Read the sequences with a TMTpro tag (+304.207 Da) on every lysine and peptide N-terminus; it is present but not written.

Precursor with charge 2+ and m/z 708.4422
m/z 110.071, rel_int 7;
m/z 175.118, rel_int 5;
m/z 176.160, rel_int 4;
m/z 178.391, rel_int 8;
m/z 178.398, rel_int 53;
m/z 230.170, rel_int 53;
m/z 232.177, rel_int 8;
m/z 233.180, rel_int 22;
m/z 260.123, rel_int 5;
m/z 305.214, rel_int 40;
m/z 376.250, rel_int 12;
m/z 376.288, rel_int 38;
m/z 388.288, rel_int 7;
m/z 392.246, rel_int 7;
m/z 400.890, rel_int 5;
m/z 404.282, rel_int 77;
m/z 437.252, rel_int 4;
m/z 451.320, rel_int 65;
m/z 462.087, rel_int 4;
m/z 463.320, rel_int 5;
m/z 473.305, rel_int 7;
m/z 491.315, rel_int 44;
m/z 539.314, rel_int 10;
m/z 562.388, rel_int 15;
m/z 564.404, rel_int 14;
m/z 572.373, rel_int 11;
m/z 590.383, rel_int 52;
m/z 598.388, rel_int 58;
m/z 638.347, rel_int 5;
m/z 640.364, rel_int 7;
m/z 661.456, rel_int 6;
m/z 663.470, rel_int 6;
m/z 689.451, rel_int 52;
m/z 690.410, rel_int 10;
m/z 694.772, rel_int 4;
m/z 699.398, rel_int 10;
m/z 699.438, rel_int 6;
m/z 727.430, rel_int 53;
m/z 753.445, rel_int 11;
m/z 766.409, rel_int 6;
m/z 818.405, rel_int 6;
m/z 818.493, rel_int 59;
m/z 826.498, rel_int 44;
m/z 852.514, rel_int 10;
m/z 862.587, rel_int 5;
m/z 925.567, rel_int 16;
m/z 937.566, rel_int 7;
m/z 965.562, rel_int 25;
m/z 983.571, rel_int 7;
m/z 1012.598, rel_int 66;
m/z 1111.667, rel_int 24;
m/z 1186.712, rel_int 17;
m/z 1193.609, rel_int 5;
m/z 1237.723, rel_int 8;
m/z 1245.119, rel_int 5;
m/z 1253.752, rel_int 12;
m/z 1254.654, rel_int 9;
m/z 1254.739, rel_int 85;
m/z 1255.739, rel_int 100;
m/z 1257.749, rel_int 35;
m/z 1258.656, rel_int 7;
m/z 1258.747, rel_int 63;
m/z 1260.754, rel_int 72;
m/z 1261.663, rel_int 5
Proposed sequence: VSVVEFK
Reliability: confident
PTMs: only the fixed ones
Elemental formula: C54[13C]14H112N10[15N]4O17
Monoisotopic mass: 1414.8681 Da
Bonds covered: 6 of 6
Protein: Protein transport protein SEC13 (SEC13, Q04491)
Taxon: Saccharomyces cerevisiae
Measured neutral mass: 1414.870 Da
Order taken from the database: none
Assigned peaks: 305.214 is intact tag | 376.288 is a1 | 404.282 is b1 | 451.320 is y1 | 463.320 is a2 | 473.305 is b2-H2O | 491.315 is b2 | 562.388 is a3 | 572.373 is b3-H2O | 590.383 is b3 | 598.388 is y2 | 661.456 is a4 | 689.451 is b4 | 699.438 is parent-H2O 2+ | 727.430 is y3 | 818.493 is b5 | 826.498 is y4 | 925.567 is y5 | 937.566 is a6 | 965.562 is b6 | 1012.598 is y6

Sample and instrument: Derived from Saccharomyces cerevisiae. Cells harvested by centrifugation, rinsed with 20% TCA, digested, TMT-labelled and multiplexed; proteome and phosphopeptide-enriched fractions analysed on Orbitrap Fusion Lumos and Orbitrap Eclipse. Conditions of this sample: strain: W303; material: cells; genotype: wild type; medium: YEPD (yeast extract, peptone, glucose); method: TMT isobaric labelling. The peptides result from digestion with trypsin. Precursor fragmentation: HCD.